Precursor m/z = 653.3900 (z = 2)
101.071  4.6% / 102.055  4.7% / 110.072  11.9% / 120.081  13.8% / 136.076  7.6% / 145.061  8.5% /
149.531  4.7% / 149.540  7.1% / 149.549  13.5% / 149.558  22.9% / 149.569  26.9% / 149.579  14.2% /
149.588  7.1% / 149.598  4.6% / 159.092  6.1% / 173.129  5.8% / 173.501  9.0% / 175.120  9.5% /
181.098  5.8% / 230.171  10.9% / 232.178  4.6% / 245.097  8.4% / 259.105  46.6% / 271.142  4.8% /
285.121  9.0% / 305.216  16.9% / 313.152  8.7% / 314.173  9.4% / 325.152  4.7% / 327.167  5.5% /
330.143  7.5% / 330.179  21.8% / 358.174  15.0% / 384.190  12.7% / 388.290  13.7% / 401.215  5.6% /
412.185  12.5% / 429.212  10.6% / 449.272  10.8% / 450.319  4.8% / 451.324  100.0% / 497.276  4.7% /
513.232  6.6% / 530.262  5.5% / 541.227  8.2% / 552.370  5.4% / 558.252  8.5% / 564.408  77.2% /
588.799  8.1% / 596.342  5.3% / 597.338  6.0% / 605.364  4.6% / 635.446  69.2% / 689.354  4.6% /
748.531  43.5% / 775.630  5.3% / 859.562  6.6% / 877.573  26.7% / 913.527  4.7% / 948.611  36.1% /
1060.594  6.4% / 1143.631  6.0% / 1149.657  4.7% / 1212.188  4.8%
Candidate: SGNVAELALK[TMTpro]
Confidence in the match: 0.99
Other candidates: none
Molecular formula: C51[13C]7H101N13[15N]2O18; Theoretical neutral mass: 1304.7625 Da; Share of listed intensity explained: 60%; Bonds covered: 8 of 9; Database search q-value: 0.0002; Source protein: Nuclear autoantigenic sperm protein (Nasp, Q99MD9); Protein positions: 648-657
Peak labels:
m/z 451.324: y1
m/z 564.408: y2
m/z 635.446: y3
m/z 748.531: y4
m/z 877.573: y5
m/z 948.611: y6
m/z 145.061: b2
m/z 259.105: b3
m/z 358.174: b4
m/z 429.212: b5
m/z 558.252: b6
m/z 859.562: y5-H2O
m/z 412.185: b5-NH3
m/z 541.227: b6-NH3
m/z 330.179: a4
m/z 401.215: a5
m/z 530.262: a6
m/z 271.142: GNV internal
m/z 314.173: AEL internal
m/z 102.055: imm(E)
m/z 305.216: cleaved tag

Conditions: This sample is of Mus musculus origin. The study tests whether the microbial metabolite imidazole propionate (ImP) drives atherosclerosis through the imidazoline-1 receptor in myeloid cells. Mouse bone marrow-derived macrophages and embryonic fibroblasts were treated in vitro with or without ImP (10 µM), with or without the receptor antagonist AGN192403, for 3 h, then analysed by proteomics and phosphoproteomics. Peptides were produced with trypsin as the protease. Which instrument and fragmentation? Orbitrap Fusion and HCD.